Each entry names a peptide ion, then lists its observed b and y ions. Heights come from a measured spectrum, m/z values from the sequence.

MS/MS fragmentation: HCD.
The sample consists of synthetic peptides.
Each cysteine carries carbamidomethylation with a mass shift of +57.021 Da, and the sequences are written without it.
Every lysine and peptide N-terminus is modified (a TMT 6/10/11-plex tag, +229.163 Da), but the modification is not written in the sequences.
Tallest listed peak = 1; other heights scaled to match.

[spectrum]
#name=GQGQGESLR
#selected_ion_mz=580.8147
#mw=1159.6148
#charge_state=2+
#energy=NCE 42
175.119|1.000 y1; 287.192|0.100 b1; 288.203|0.110 y2; 375.235|0.280 y3; 415.250|0.160 b2; 472.272|0.130 b3;
600.330|0.300 b4; 657.352|0.210 b5; 746.379|0.170 y7; 786.394|0.280 b6; 873.426|0.280 b7; 874.438|0.150 y8;
986.510|0.140 b8

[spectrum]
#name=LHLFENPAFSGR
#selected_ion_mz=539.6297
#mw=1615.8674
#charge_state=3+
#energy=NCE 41
175.119|0.080 y1; 232.140|0.040 y2; 240.660|0.200 b2++; 297.202|0.140 b3++; 317.669|0.050 y6++; 319.172|0.070 y3;
343.254|0.330 b1; 370.736|0.030 b4++; 435.258|0.040 b5++; 466.241|0.210 y4; 480.313|1.000 b2; 492.279|0.030 b6++;
537.278|0.190 y5; 593.397|0.270 b3; 634.331|0.450 y6; 740.466|0.050 b4; 748.374|0.100 y7; 869.508|0.030 b5;
877.416|0.070 y8; 983.551|0.020 b6; 1024.485|0.020 y9

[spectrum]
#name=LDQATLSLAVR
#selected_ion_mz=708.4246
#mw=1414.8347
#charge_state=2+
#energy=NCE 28
175.119|0.530 y1; 343.254|0.420 b1; 458.281|1.000 b2; 586.340|0.110 b3; 657.377|0.120 b4; 658.425|0.070 y6;
759.472|0.100 y7; 830.509|0.120 y8; 871.509|0.110 b6; 958.568|0.820 y9; 1071.625|0.080 b8; 1073.595|0.290 y10;
1142.662|0.200 b9; 1241.730|0.190 b10

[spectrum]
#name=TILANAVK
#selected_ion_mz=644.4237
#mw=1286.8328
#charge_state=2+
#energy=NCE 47
331.218|1.000 b1; 376.276|0.540 y1; 444.302|0.620 b2; 475.344|0.190 y2; 546.381|0.120 y3; 557.386|0.410 b3;
628.423|0.210 b4; 660.424|0.090 y4; 731.461|0.090 y5; 742.466|0.220 b5; 813.503|0.080 b6; 844.545|0.040 y6;
912.572|0.010 b7; 957.629|0.010 y7

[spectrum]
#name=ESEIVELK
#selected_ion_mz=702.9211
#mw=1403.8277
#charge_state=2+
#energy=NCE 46
359.213|0.340 b1; 376.276|0.450 y1; 446.245|0.280 b2; 489.360|0.170 y2; 575.287|1.000 b3; 618.402|0.080 y3;
688.371|0.350 b4; 717.471|0.060 y4; 787.440|0.140 b5; 830.555|0.020 y5; 916.482|0.100 b6; 1046.630|0.010 y7

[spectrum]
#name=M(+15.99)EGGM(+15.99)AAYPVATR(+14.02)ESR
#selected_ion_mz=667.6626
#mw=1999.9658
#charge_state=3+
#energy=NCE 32
175.119|0.150 y1; 262.151|1.000 y2; 281.159|0.030 y4++; 377.206|0.050 b1; 391.194|0.040 y3; 465.262|0.300 y8++;
506.248|0.070 b2; 546.793|0.120 y9++; 582.312|0.090 y10++; 617.831|0.170 y11++; 733.395|0.040 y6; 748.370|0.160 y14++;
767.327|0.090 b5; 812.891|0.130 y15++; 870.418|0.310 b14++; 909.401|0.140 b7; 929.516|0.160 y8; 1072.464|0.050 b8

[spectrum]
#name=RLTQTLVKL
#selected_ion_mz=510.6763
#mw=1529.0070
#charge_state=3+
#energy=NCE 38
132.102|0.040 y1; 193.639|0.100 b1++; 250.181|0.020 b2++; 300.705|0.060 b3++; 364.734|0.170 b4++; 415.258|0.440 b5++;
471.800|0.490 b6++; 489.360|1.000 y2; 521.335|0.310 b7++; 588.428|0.720 y3; 600.403|0.070 b3; 699.964|0.020 b8++;
701.512|0.210 y4; 728.462|0.040 b4; 802.560|0.130 y5; 829.509|0.060 b5; 930.619|0.020 y6; 942.593|0.090 b6;
1031.666|0.020 y7; 1041.662|0.090 b7

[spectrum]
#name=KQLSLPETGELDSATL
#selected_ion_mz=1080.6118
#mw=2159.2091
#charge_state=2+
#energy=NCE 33
132.102|0.013 y1; 233.150|0.177 y2; 587.428|0.165 b1; 678.419|0.253 b8++; 706.929|0.177 b9++; 715.487|0.177 b2;
771.451|1.000 b10++; 827.993|0.329 b11++; 885.506|0.975 b12++; 915.603|0.494 b4; 929.022|0.392 b13++; 964.541|0.190 b14++;
1015.065|0.063 b15++; 1028.687|0.810 b5; 1132.537|0.101 y11; 1254.782|0.139 b7; 1355.830|0.051 b8; 1412.851|0.013 b9;
1541.894|0.051 b10

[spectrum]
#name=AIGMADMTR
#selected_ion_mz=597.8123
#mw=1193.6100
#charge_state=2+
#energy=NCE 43
175.119|1.000 y1; 276.167|0.130 y2; 301.207|0.770 b1; 407.207|0.750 y3; 414.291|0.200 b2; 471.313|0.300 b3;
522.234|0.040 y4; 593.271|0.020 y5; 602.353|0.210 b4; 673.390|0.080 b5; 724.312|0.020 y6; 781.333|0.100 y7;
788.417|0.420 b6; 894.417|0.070 y8; 919.458|0.020 b7

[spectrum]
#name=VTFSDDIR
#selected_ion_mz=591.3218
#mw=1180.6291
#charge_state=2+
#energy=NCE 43
175.119|0.340 y1; 288.203|1.000 y2; 329.239|0.160 b1; 403.230|0.060 y3; 430.286|0.090 b2; 577.355|0.040 b3;
664.387|0.020 b4; 779.414|0.050 b5; 853.405|0.020 y7; 894.441|0.100 b6

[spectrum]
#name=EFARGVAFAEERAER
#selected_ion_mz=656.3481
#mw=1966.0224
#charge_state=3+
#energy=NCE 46
175.119|1.000 y1; 266.154|0.050 y4++; 304.162|0.060 y2; 330.675|0.080 y5++; 359.213|0.360 b1; 367.213|0.140 b4++;
375.199|0.240 y3; 445.258|0.040 b6++; 480.777|0.080 b7++; 504.249|0.110 y8++; 506.281|0.320 b2; 531.300|0.040 y4;
554.311|0.120 b8++; 577.318|0.230 b3; 589.830|0.080 b9++; 617.812|0.040 y11++; 654.351|0.160 b10++; 718.872|0.060 b11++;
733.419|0.030 b4; 860.422|0.050 y7; 896.963|0.040 b14++; 1078.528|0.070 y9

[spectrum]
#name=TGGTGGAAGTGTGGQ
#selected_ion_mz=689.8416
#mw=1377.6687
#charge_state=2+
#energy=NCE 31
147.076|0.180 y1; 204.098|0.080 y2; 261.119|0.120 y3; 362.167|0.090 y4; 419.188|0.070 y5; 546.308|0.080 b4;
577.258|0.100 y7; 603.330|0.060 b5; 660.351|0.230 b6; 731.389|0.680 b7; 802.426|1.000 b8; 859.447|0.490 b9;
960.495|0.560 b10; 1017.516|0.270 b11; 1118.564|0.190 b12; 1175.585|0.080 b13; 1232.607|0.060 b14

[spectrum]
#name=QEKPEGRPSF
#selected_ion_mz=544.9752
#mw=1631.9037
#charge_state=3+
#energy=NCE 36
120.081|0.203 imm(F); 166.086|0.125 y1; 253.118|0.156 y2; 350.171|0.469 y3; 358.229|0.281 b1; 395.198|0.031 y7++;
422.768|0.984 b3++; 471.295|0.078 b4++; 487.271|0.391 b2; 506.272|0.031 y4; 535.816|1.000 b5++; 563.294|0.766 y5;
564.327|0.594 b6++; 573.827|0.469 y8++; 638.348|0.406 y9++; 692.336|0.047 y6; 789.389|0.703 y7; 844.529|0.047 b3;
1127.646|0.031 b6